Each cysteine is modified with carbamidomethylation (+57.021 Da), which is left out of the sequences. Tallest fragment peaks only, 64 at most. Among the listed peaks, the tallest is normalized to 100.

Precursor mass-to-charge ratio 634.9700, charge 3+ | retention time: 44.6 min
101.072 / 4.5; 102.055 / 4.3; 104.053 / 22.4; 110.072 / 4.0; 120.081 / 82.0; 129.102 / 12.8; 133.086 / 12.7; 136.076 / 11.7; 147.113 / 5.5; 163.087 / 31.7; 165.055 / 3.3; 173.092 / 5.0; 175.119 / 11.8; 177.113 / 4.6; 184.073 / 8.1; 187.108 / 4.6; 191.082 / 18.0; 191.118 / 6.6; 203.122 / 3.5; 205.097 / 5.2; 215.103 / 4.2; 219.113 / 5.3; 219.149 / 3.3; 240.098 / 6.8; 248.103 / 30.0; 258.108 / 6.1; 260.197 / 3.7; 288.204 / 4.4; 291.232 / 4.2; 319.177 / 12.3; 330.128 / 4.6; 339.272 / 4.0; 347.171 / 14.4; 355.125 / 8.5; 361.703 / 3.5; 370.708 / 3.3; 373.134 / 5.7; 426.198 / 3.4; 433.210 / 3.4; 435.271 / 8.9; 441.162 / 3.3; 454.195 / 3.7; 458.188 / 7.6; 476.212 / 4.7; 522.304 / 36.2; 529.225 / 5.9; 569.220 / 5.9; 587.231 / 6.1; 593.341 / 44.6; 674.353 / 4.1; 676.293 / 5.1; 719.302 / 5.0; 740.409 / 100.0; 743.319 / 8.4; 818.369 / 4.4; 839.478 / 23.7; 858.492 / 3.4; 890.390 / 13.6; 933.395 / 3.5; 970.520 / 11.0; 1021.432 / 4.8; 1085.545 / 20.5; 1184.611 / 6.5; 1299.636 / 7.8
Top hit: (+43.01)-FGVEQDVDMVFASFIR
P(correct): 90%
Formula: C86H127N21O26S
Calculated monoisotopic mass: 1901.8982 Da
Error: -5.3 ppm
Backbone bonds with an ion: 15 of 15
Protein match: Pyruvate kinase PKM (PKM, P14618)
Protein's organism: Homo sapiens
Precursor neutral mass: 1901.888 Da
Order not fixed by the main ion series: none
Annotation: 740.41 is y6; 120.08 is immonium F; 593.34 is y5; 522.30 is y4; 163.09 is a1; 248.10 is b2; 839.48 is y7; 104.05 is immonium M; 1085.55 is y9; 191.08 is b1; 347.17 is b3; 319.18 is a3; 175.12 is y1; 970.52 is y8; 435.27 is y3; 355.13 is EQD-18 internal; 1299.64 is y11; 458.19 is QDVD internal; 240.10 is EQ-18 internal; 191.12 is FA-28 internal; 1184.61 is y10; 258.11 is EQ internal; 373.13 is EQD internal; 219.11 is FA internal; 719.30 is b6; 476.21 is b4; 330.13 is DVD internal; 187.11 is DV-28 internal; 101.07 is immonium Q; 288.20 is y2; 818.37 is b7; 102.06 is immonium E; 215.10 is DV internal; 361.70 is y6-18^2; 933.40 is b8; 370.71 is y6^2

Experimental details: Taxonomy: Homo sapiens. The sample: material: blood plasma; clinical group: obesity; extract: undepleted plasma digest. Protein cleavage by trypsin. Precursors were fragmented using HCD.